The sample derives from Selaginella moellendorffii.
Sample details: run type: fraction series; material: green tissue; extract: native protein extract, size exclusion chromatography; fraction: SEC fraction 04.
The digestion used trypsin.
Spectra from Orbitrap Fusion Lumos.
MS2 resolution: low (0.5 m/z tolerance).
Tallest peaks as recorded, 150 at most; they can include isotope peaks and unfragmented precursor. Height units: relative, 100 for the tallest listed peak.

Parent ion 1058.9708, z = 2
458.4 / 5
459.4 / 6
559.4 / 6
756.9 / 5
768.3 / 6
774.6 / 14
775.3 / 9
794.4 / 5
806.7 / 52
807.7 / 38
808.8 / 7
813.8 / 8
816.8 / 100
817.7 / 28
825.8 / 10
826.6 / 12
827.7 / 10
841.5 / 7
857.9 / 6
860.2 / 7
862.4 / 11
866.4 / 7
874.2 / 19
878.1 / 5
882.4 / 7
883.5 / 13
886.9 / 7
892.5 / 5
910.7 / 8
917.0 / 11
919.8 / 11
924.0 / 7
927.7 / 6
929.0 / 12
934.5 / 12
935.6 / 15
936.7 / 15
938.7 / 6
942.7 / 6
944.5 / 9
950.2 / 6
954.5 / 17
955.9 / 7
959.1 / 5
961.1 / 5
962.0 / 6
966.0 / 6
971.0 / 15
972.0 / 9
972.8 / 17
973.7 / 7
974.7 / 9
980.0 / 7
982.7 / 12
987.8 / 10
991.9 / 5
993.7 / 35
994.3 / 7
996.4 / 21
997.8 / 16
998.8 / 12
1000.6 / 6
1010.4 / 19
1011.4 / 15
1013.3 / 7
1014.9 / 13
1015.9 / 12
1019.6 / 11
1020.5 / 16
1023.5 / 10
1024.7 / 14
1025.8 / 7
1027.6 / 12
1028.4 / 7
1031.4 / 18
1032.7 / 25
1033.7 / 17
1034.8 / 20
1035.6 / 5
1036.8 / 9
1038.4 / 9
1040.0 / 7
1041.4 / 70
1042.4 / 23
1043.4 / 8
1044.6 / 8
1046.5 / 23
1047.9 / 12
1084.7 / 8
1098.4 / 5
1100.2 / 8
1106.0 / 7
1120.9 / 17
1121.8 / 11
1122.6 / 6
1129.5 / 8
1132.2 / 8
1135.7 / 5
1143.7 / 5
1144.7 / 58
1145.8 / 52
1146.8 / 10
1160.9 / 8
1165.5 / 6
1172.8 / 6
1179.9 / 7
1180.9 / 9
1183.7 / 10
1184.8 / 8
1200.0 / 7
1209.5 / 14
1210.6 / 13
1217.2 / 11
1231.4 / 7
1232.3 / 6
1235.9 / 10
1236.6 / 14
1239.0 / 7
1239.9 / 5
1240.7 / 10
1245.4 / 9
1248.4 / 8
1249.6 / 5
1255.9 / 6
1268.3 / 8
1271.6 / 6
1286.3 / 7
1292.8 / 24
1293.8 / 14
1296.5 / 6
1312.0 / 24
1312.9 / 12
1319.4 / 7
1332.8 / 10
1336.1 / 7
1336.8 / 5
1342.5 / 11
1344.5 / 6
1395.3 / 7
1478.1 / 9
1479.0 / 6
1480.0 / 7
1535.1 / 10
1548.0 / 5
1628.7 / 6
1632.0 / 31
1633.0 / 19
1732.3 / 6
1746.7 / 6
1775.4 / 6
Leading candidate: VGDVDPGGQGDGEQPNFSWR [good]
Error: +1.2 ppm; Matched intensity: 20%; Bond coverage: 7 of 19; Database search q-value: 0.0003; Source protein: Nramp family protein (SmNramp1, D8S1L2); Observed mass: 2115.927 Da
Ion assignments: y6 = 806.7, y7 = 934.5, y9 = 1120.9, y10 = 1235.9, y11 = 1292.8, y15 = 1632.0, y15++ = 816.8, y16++ = 874.2, b11 = 997.8, b13 = 1183.7, a5 = 458.4, b11 isotope = 998.8, y9 isotope = 1121.8, b13 isotope = 1184.8, y11 isotope = 1293.8, y15 isotope = 1633.0